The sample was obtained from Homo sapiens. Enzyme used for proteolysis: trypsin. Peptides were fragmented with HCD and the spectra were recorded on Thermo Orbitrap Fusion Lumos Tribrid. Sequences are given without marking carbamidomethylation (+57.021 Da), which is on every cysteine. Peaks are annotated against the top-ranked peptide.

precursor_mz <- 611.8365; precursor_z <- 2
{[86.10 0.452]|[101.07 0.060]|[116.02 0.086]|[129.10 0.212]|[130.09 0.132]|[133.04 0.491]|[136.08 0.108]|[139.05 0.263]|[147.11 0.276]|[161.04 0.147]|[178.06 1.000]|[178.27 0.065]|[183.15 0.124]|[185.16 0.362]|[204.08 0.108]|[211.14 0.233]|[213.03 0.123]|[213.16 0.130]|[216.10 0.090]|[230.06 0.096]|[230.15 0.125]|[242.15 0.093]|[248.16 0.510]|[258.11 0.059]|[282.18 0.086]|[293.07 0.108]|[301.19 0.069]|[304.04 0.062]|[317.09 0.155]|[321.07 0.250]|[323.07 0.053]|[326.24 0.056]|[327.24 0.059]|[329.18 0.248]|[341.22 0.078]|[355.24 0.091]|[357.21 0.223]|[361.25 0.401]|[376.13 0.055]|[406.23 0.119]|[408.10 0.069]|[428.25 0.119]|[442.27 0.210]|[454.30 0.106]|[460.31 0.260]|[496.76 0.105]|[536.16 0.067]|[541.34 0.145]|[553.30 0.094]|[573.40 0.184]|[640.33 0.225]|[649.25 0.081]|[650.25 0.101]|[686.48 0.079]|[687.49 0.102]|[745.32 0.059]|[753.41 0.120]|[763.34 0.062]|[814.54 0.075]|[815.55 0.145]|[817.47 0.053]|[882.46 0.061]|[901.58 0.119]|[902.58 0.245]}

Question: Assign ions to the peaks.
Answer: 147.11 (y(1) +K), 248.16 (y(2) +T), 406.23 (y(4) +GT), 553.30 (y(5) +F), 640.33 (y(6) +S), 753.41 (y(7) +I), 882.46 (y(8) +E), 213.16 (b(2) +LV), 341.22 (b(3) +Q), 129.10 (y(1)-H2O), 130.09 (y(1)-NH3), 230.15 (y(2)-H2O), 496.76 (y(9)-H2O++), 185.16 (a(2)), 86.10 (Imm-L/I), 101.07 (Imm-Q)

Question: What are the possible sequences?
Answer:
1. LVQEISFGTTK (confidence 99%)

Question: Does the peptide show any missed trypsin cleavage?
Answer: None present.

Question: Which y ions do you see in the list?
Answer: y1, y2, y4, y5, y6, y7 and y8.

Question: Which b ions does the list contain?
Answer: b2 and b3.

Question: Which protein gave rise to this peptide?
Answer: T-complex protein 1 subunit epsilon (CCT5, P48643), residues 358 to 368.